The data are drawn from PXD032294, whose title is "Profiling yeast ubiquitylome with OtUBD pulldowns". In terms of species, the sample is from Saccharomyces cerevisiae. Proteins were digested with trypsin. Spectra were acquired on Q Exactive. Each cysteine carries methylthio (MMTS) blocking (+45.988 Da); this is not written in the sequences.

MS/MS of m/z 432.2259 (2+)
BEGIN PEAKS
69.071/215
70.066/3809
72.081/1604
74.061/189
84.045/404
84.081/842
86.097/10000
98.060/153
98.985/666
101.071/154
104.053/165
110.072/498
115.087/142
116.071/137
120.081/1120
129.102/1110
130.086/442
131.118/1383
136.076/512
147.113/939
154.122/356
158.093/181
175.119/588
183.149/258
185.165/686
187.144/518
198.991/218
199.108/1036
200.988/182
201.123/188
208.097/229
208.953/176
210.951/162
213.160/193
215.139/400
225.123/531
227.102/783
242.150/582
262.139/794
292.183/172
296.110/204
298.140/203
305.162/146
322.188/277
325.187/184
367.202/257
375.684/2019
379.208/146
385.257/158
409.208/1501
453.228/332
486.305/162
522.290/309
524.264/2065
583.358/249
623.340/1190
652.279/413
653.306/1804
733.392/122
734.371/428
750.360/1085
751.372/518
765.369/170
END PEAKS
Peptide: IPEAMFR, probability 0.99
Modifications: none | Molecular formula: C39H62N10O10S | Precursor mass error: +0.2 ppm | Bond coverage: 6 of 6 | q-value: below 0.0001 | Protein's organism: Saccharomyces cerevisiae | Stretches of unproven order: none
Peaks accounted for: y1 = 175.119, y2 = 322.188, y3 = 453.228, y4 = 524.264, y5 = 653.306, y6 = 750.360, y6^2 = 375.684, y1-NH3 = 158.093, y2-NH3 = 305.162, a2 = 183.149, internal PE-CO = 199.108, internal PE = 227.102, internal PEA = 298.140, immonium P = 70.066, immonium E-H2O = 84.045, immonium L/I = 86.097, immonium M = 104.053, immonium F = 120.081